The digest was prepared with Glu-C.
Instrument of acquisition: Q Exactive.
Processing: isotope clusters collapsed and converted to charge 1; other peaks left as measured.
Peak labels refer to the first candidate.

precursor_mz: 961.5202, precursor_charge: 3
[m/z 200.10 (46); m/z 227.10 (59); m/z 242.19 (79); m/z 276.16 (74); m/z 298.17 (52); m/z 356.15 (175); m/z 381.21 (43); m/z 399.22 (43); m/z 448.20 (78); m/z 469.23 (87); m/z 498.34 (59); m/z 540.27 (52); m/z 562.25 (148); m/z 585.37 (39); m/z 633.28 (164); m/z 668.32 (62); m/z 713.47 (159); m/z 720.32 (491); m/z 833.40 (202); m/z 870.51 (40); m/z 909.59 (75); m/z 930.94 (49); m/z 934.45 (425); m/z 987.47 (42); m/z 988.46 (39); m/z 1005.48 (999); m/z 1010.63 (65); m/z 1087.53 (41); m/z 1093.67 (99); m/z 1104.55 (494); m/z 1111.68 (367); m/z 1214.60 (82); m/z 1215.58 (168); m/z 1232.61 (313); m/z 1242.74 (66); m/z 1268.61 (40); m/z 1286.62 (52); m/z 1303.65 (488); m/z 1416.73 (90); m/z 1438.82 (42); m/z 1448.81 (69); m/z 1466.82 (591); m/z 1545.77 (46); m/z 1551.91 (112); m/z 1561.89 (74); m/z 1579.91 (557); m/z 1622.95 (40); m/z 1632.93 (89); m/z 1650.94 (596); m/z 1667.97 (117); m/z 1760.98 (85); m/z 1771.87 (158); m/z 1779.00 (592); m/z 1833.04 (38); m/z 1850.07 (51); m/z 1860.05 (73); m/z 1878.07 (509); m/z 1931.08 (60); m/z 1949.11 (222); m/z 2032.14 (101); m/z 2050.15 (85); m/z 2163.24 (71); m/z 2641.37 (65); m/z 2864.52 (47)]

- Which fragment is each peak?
  276.16	y2
448.20	y4
562.25	y5
633.28	y6
720.32	y7
833.40	y8
934.45	y9
1005.48	y10
1104.55	y11
1232.61	y12
1303.65	y13
1416.73	y14
1545.77	y15
1771.87	y17
2641.37	y25
242.19	b2
498.34	b4
585.37	b5
713.47	b6
909.59	b8
1010.63	b9
1111.68	b10
1466.82	b13
1579.91	b14
1650.94	b15
1779.00	b16
1878.07	b17
1949.11	b18
2050.15	b19
2163.24	b20
988.46	y10-17
1087.53	y11-17
1214.60	y12-18
1215.58	y12-17
1286.62	y13-17
1093.67	b10-18
1448.81	b13-18
1561.89	b14-18
1632.93	b15-18
1760.98	b16-18
1860.05	b17-18
1931.08	b18-18
2032.14	b19-18
1438.82	a13
1551.91	a14
1622.95	a15
1850.07	a17
200.10	int. AQ
227.10	int. PE
356.15	int. PEE
399.22	int. PVTT
469.23	int. PEEI
540.27	int. PEEIA
668.32	int. PEEIAQ

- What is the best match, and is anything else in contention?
  LKKQSKPVTTPEEIAQVATISANGDKE
Match confidence: 99%
Alternatives: none close

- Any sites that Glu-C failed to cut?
  2 missed: after E12 and E13.

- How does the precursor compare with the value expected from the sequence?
  The expected m/z is 961.5205, making the error -0.3 ppm.

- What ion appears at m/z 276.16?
  You are looking at y2 at m/z 276.16, which corresponds to the last 2 residues (KE), charge 1+.